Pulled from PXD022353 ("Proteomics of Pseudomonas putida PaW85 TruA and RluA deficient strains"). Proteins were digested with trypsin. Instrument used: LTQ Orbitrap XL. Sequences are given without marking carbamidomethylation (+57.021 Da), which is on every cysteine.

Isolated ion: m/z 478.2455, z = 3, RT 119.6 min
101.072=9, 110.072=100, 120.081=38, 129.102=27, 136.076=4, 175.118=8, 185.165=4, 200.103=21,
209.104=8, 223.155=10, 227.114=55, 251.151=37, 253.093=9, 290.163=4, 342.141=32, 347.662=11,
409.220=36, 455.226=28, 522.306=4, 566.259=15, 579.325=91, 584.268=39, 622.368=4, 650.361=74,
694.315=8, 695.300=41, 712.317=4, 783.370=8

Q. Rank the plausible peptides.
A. HLSALGAAQELDHA
Match confidence: 0.99
Runners-up: none in contention

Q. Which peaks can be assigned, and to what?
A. {"y2 +HA": 227.114, "y3 +D": 342.141, "y4 +L": 455.226, "y5 +E": 584.268, "y7 +AQ": 783.370, "b2 +HL": 251.151, "b4 +SA": 409.220, "b5 +L": 522.306, "b6 +G": 579.325, "b6²⁺": 290.163, "b7 +A": 650.361, "y2-H2O": 209.104, "y5-H2O": 566.259, "y6-H2O": 694.315, "y6-NH3": 695.300, "y6-H2O²⁺": 347.662, "a2": 223.155, "a7": 622.368, "AQ internal": 200.103, "DH internal": 253.093, "imm. Q": 101.072, "imm. H": 110.072}

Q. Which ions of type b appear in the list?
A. b2, b4, b5, b6 and b7.

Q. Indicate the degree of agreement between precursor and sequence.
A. Theoretical m/z 478.2442; mass error +2.8 ppm.

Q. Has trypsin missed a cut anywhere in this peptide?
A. Missed sites: 0.